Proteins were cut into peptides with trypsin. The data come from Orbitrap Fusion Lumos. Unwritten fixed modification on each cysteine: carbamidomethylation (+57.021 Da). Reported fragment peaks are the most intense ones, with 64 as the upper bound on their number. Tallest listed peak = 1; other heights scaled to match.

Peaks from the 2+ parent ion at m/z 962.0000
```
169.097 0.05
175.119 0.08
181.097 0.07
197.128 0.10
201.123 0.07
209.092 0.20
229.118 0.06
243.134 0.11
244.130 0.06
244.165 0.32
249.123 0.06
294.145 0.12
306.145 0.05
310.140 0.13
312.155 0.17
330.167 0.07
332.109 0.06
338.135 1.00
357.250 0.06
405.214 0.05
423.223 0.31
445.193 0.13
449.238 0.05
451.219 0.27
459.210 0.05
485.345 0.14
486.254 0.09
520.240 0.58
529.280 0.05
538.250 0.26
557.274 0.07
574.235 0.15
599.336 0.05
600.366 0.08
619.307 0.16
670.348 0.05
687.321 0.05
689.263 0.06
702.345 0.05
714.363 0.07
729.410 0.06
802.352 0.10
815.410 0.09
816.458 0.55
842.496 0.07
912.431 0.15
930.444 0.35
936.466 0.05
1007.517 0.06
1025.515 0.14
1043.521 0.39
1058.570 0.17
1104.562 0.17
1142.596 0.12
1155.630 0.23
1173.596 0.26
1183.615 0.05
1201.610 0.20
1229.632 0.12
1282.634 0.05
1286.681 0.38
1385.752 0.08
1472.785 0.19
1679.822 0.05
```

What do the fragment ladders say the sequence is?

The precursor ion at m/z 962.0000 carries charge 2+, so its neutral mass is 1921.985 Da.

For the y series, read from the C-terminus and start from water plus a proton (19.018):
y2 244.165: +225.147 = maybe K + P; order not shown
y3 357.250: +113.085 = L/I
y4 485.345: +128.095 = K
y5 600.366: +115.021 = D
y6 729.410: +129.044 = E
y7 842.496: +113.086 = L/I
y9 1058.570: +216.074 = maybe D + T, or E + S; order not shown
y10 1173.596: +115.026 = D
y11 1286.681: +113.085 = L/I
y12 1385.752: +99.071 = V
y13 1472.785: +87.033 = S
From the end of the y ladder to the whole peptide (MH+): 450.21 = an unassigned stretch

From a start of one proton (1.007), the b ions read from the N-terminal end:
b2 209.092: +208.085 = maybe A + H; order not shown
b3 338.135: +129.043 = E
b4 451.219: +113.084 = L/I
b5 538.250: +87.031 = S
b? 1679.822: +1141.572 = an unassigned stretch
Gap from the last b ion to MH+ - H2O: 225.16 = maybe K + P; order not shown

Reading, N- to C-terminus: [208.085]ELSVLD[216.074]LEDKL[225.147] (unresolved stretches are given as masses). L is written for L/I.

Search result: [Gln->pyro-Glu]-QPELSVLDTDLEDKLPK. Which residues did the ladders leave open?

[Gln->pyro-Glu]-QP weighs 208.085, for the gap of 208.085.
TD weighs 216.075, for the gap of 216.074.
PK weighs 225.148, for the gap of 225.147.
Total: 1921.988 Da calculated, 1921.985 Da from the precursor.

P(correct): 99%
Fragment matches:
a2 181.097
internal LS 201.123
b2 209.092
internal LD 229.118
internal EL 243.134
internal DK 244.130
y2 244.165
a3 310.140
internal ELS-H2O 312.155
internal ELS 330.167
internal DTD 332.109
b3 338.135
y3 357.250
a4 423.223
internal LDTD 445.193
b4 451.219
internal TDLE 459.210
y4 485.345
internal LEDK 486.254
b5-H2O 520.240
b5 538.250
y5 600.366
b6-H2O 619.307
y6 729.410
y7 842.496
y9 1058.570
y10 1173.596
y11 1286.681
y12 1385.752
y13 1472.785
b15 1679.822